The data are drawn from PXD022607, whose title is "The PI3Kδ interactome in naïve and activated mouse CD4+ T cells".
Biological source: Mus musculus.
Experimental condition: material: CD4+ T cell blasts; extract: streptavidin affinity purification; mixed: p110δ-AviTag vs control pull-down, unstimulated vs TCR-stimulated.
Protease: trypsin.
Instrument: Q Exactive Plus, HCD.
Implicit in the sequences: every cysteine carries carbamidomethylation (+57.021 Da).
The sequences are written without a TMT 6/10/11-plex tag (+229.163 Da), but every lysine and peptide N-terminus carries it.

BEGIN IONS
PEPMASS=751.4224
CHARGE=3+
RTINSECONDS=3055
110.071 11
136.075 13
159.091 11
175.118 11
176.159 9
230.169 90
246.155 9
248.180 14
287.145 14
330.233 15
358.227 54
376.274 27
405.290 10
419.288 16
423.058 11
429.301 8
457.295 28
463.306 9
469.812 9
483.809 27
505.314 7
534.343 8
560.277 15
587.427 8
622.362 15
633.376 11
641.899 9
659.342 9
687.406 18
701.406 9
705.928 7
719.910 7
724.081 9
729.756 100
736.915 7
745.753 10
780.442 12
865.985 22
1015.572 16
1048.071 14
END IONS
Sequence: KLHEYNTQFQEK (99%)
Modifications: only the fixed ones; Calculated mass: 2251.2570 Da; Matched intensity: 36%; Backbone bonds with an ion: 8 of 11; Protein: Phosphatidylinositol 3-kinase regulatory subunit alpha (Pik3r1, P26450); Position in protein: 448-459; Protein's organism: Mus musculus; Precursor neutral mass: 2251.245 Da
Assignments:
intact tag 230.169
y1+ 376.274
b4++ 483.809
b3++ 419.288
b6++ 622.362
Y immonium 136.075
y4+ 780.442
H immonium 110.071
y3+ 633.376
parent-NH3+++ 745.753
b1+ 587.427
b8++ 736.915
y2+ 505.314